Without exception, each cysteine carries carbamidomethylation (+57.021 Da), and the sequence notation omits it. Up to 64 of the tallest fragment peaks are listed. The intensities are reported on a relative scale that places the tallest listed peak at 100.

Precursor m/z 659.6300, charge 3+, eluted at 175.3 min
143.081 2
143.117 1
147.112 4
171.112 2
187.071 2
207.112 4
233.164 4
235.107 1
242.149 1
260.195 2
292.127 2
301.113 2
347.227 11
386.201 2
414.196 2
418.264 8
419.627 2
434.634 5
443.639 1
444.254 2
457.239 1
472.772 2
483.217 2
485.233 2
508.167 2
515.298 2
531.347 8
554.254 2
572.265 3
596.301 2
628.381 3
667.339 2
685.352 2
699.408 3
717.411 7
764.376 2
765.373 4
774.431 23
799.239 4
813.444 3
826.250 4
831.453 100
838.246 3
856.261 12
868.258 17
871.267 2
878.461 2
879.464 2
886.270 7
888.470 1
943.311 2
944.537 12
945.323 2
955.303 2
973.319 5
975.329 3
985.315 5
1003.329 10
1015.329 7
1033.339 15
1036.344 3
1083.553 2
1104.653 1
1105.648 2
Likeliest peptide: AAVSADSSGSFIGGGELASLK, carrying an iron(III) ion in place of three protons (+52.911 Da) at an undetermined site (confidence 90%)
Precursor neutral mass: 1975.868 Da
What each peak is:
143.08  b2
143.12  int(AV-CO)
147.11  y1
171.11  int(AV)
187.07  int(GE)
207.11  int(SF-CO)
235.11  int(SF)
242.15  b3
260.20  y2
292.13  int(GSF)
301.11  int(GGGE)
347.23  y3
418.26  y4
472.77  y10^2+
531.35  y5
717.41  y7
774.43  y8
799.24  b9
813.44  y9-H2O
831.45  y9
868.26  b10-H2O
886.27  b10
944.54  y10
1015.33  b11-H2O
1033.34  b11

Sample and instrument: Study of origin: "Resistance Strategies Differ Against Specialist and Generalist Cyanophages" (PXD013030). The sample: organism: Synechococcus; treatment: cyanophage infection. Digestion protease: trypsin. Setup: Q Exactive, HCD.